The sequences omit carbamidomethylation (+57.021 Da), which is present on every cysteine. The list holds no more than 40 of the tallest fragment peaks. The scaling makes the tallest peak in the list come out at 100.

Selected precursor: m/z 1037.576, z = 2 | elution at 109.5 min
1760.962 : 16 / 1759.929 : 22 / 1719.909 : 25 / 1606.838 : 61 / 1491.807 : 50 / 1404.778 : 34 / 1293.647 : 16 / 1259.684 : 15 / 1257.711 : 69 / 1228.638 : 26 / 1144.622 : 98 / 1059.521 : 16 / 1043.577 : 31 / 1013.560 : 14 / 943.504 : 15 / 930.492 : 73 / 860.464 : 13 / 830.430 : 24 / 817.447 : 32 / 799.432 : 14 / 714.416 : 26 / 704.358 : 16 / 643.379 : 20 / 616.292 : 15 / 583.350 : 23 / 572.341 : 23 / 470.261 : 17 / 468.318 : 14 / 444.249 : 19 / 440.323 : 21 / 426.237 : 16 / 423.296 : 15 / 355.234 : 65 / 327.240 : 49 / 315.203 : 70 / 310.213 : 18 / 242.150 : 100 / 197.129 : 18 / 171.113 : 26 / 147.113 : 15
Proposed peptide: LGALLDSFITISEAAKEPAK (0.99)
Modified residues: none
Elemental formula: C94H156N22O30
Share of listed intensity explained: 80%
Cleavages seen: 16 of 19
From protein: Protein CUSTOS (CUSTOS, Q96C57)
Location: 90-109
Species: Homo sapiens
Order not fixed by the main ion series: L1-G2, S12-E13, P18-A19
Marked peaks: 242.150 (b3+); 1144.622 (y11+); 930.492 (y9+); 315.203 (y3+); 1257.711 (y12+); 355.234 (b4+); 1606.838 (y15+); 1491.807 (y14+); 327.240 (a4+); 1404.778 (y13+); 817.447 (b8+); 1043.577 (y10+); 171.113 (b2+); 714.416 (y7+); 1719.909 (y16+); 583.350 (b6+); 572.341 (y5+); 440.323 (a5+); 643.379 (y6+); 444.249 (y4+); 426.237 (y4-H2O+); 147.113 (y1+); 468.318 (b5+); 1013.560 (b10-H2O+); 799.432 (b8-H2O+); 860.464 (y16++)

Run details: Taxon: Homo sapiens. Recorded for this sample: treatment: SP1 motif DNA; method: label-free; digestion: trypsin and LysC. Digestion: trypsin. Precursor fragmentation: HCD.